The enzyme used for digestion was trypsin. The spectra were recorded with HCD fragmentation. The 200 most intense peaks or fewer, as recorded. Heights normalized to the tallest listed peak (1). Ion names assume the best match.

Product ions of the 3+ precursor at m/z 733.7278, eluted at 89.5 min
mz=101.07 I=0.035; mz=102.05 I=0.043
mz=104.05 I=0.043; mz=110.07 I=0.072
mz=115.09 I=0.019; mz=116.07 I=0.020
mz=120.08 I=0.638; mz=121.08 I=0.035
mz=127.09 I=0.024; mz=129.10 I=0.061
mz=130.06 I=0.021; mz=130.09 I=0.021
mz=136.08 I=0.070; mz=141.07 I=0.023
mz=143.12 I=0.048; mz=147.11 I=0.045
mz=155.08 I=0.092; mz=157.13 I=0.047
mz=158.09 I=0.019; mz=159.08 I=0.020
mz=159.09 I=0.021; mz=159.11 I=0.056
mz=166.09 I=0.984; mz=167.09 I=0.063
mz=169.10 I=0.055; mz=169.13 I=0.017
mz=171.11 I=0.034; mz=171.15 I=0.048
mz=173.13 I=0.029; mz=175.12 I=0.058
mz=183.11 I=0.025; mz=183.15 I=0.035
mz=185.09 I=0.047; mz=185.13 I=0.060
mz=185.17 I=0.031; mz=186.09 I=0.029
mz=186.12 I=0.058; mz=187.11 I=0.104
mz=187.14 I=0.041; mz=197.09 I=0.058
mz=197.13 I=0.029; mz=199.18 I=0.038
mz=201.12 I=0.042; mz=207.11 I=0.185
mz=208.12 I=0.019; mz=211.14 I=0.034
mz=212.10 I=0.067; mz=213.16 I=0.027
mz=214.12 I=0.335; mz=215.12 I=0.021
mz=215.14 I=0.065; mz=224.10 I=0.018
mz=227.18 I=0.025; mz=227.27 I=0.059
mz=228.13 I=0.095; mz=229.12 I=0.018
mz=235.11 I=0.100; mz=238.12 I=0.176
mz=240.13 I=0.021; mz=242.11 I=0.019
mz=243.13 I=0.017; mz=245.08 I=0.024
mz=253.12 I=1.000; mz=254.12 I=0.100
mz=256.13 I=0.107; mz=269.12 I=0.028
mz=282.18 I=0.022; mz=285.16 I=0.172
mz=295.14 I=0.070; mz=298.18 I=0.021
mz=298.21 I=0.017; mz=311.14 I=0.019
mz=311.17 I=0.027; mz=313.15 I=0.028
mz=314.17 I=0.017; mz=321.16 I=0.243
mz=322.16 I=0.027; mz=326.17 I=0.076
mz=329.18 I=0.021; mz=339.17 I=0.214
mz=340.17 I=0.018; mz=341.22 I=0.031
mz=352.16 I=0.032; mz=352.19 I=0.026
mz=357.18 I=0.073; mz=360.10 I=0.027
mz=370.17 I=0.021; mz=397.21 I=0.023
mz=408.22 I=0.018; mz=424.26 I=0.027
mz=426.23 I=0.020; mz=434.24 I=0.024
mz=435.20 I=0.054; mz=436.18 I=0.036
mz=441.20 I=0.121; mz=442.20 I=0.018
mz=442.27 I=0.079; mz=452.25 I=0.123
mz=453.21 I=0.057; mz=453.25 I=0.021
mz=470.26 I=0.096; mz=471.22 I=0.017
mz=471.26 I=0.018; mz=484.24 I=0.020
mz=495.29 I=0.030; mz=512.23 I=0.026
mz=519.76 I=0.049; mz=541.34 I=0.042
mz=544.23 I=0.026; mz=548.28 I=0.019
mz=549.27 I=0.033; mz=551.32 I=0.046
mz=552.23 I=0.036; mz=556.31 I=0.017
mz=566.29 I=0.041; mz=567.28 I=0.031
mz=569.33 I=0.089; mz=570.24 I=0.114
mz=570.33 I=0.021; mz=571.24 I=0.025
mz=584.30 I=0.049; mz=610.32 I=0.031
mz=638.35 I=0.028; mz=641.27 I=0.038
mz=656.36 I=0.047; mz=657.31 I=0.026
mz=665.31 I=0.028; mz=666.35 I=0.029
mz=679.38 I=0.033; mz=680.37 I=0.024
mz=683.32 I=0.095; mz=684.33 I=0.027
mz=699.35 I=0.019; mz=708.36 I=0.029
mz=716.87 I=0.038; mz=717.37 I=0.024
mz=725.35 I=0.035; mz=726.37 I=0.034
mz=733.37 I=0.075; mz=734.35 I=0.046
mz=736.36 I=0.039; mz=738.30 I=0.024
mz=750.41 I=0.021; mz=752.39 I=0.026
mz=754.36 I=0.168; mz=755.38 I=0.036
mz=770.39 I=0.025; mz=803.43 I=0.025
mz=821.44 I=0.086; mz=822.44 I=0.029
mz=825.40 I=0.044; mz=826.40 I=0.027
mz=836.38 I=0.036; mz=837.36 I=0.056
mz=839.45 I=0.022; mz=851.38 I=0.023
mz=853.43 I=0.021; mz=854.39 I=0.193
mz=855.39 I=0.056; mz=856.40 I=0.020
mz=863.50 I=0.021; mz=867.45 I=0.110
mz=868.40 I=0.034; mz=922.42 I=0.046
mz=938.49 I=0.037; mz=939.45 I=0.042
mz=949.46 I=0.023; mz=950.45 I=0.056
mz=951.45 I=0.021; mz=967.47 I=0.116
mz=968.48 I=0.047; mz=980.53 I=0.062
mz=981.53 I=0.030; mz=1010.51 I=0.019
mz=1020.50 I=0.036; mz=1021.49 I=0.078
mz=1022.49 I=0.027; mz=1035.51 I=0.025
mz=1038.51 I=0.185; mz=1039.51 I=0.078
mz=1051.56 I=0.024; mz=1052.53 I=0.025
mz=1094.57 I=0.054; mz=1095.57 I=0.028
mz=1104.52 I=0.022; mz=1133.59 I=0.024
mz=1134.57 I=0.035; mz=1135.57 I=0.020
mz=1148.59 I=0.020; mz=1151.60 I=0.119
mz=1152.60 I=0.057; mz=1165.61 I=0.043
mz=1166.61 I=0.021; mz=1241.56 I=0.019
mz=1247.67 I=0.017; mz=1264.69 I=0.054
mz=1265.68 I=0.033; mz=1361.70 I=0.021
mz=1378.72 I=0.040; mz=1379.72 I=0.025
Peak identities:
ion	m/z
y1	166.09
y2	253.12
y3	352.19
y8	821.44
b2	214.12
b3	285.16
b5	495.29
b6	610.32
b7	725.35
b8	854.39
b9	967.47
b10	1038.51
b11	1151.60
b12	1264.69
b13	1378.72
y2-H2O	235.11
y8-H2O	803.43
b2-NH3	197.09
b8-H2O	836.38
b8-NH3	837.36
b9-H2O	949.46
b9-NH3	950.45
b10-H2O	1020.50
b10-NH3	1021.49
b11-H2O	1133.59
b11-NH3	1134.57
b13-NH3	1361.70
a2	186.12
a8	826.40
a10	1010.51
internal-PG-CO	127.09
internal-GT-H2O	141.07
internal-PG	155.08
internal-IA-CO	157.13
internal-NA-CO	158.09
internal-GT	159.08
internal-VS-CO	159.11
internal-AP	169.10
internal-PL-CO	183.15
internal-IA	185.13
internal-LV-CO	185.17
internal-NA	186.09
internal-VS	187.11
internal-TL-CO	187.14
internal-TL-H2O	197.13
internal-LL-CO	199.18
internal-LD-CO	201.12
internal-PL	211.14
internal-NP	212.10
internal-LV	213.16
internal-TL	215.14
internal-LL	227.18
internal-LN	228.13
internal-LD	229.12
internal-PGT-H2O	238.12
internal-EI	243.13
internal-DE	245.08
internal-PGT	256.13
internal-NPG	269.12
internal-APL	282.18
internal-IAL	298.21
internal-EIA	314.17
internal-PLD	326.17
internal-LLN	341.22
internal-PGTT	357.18
internal-DDE	360.10
internal-NPGT	370.17
internal-APLD	397.21
internal-PLDD	441.20
internal-PGTTL	470.26
internal-PGTTLV	569.33
internal-PLDDE	570.24
immonium E	102.05
immonium F	120.08
immonium F M+1	121.08
y1 M+1	167.09
b2 M+1	215.12
y2 M+1	254.12
internal-PLDD M+1	442.20
internal-PGTTL M+1	471.26
internal-PGTTLV M+1	570.33
internal-PLDDE M+1	571.24
y8 M+1	822.44
b8 M+1	855.39
b8 M+2	856.40
b9-NH3 M+1	951.45
b9 M+1	968.48
b10-NH3 M+1	1022.49
b10 M+1	1039.51
b11-NH3 M+1	1135.57
b11 M+1	1152.60
b13 M+1	1379.72
Call: VNAPLDDEIALLNPGTTLVSF
Estimated probability: 99%
Mods: none
Error: +6.6 ppm
Intensity explained: 63%
Cleavages seen: 14 of 20
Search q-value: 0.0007
Measured neutral mass: 2198.162 Da
Order not fixed by the main ion series: V1-N2, P4-L5, P14-L18